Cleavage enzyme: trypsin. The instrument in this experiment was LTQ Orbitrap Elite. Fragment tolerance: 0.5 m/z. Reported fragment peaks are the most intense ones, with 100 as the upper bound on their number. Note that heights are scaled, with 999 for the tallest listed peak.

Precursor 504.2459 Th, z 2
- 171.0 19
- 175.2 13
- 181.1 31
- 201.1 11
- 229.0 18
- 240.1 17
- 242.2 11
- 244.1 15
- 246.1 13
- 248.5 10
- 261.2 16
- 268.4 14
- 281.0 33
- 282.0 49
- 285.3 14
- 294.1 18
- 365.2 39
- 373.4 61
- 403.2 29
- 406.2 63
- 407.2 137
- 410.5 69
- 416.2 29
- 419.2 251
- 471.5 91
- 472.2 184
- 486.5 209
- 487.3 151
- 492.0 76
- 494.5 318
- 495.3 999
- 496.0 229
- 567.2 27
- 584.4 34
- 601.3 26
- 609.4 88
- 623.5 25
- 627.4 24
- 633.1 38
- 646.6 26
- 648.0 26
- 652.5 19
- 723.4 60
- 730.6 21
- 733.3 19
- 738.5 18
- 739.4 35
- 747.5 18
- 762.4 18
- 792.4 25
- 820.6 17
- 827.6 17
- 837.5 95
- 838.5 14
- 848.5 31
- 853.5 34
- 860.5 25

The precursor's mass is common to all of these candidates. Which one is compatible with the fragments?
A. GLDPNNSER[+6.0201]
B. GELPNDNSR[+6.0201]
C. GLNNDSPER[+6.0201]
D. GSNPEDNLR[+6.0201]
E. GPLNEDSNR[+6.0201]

C.

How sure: secure, 99%
Peak labels: 181.1 = y1+ +R[+6.0201]; 407.2 = y3+ +PE; 494.5 = y4+ +S; 609.4 = y5+ +D; 723.4 = y6+ +N; 837.5 = y7+ +N; 419.2 = y7++; 601.3 = b6+; 584.4 = b6-NH3+; 495.3 = precursor-H2O++; 838.5 = y7+ M+1